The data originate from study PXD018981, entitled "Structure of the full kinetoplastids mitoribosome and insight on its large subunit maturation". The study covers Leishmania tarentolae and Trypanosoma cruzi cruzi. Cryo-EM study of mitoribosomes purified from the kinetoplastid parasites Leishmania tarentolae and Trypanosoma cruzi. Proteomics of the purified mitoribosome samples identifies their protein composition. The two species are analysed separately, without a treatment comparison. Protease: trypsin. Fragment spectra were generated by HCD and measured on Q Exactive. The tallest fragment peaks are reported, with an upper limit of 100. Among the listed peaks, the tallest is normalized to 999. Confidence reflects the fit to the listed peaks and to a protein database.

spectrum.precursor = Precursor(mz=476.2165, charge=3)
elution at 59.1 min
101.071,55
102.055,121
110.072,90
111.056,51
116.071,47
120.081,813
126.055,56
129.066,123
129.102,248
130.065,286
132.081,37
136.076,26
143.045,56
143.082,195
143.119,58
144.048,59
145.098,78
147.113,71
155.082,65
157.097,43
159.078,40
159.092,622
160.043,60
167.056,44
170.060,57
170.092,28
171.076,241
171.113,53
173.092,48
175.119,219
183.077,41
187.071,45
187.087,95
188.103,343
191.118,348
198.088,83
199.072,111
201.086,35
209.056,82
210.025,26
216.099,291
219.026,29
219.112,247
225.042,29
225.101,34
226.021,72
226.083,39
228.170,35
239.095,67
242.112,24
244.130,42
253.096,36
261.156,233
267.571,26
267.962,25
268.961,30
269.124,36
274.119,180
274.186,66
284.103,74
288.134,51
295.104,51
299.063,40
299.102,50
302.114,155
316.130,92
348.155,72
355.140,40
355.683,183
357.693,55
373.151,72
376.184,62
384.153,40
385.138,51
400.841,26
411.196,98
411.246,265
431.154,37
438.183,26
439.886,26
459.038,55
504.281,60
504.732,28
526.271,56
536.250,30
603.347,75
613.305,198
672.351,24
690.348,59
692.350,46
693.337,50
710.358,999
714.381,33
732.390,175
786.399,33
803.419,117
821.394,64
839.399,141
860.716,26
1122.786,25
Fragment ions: [(710.36, "y6"), (159.09, "Imm-W"), (188.10, "a2"), (216.10, "b2"), (411.25, "y3"), (175.12, "y1"), (613.31, "y5"), (355.68, "y6++"), (839.40, "y7"), (102.06, "Imm-E"), (199.07, "b2-NH3"), (411.20, "y7-H2O++"), (110.07, "Imm-H"), (198.09, "b2-H2O"), (373.15, "internal ADW"), (274.19, "y2"), (821.39, "y7-H2O"), (526.27, "y4"), (385.14, "b4-NH3"), (693.34, "y6-NH3"), (692.35, "y6-H2O"), (384.15, "b4-H2O"), (431.15, "internal DWE"), (269.12, "b3-H2O"), (536.25, "internal PSDHV"), (504.73, "y8-NH3++")]
Ranked matches:
1. NTADWEPSDHVR (confidence 0.99)
Molecular formula: C60H87N19O22 | Theoretical neutral mass: 1425.6273 Da | Mass error: +0.3 ppm | Bond coverage: 8 of 11 | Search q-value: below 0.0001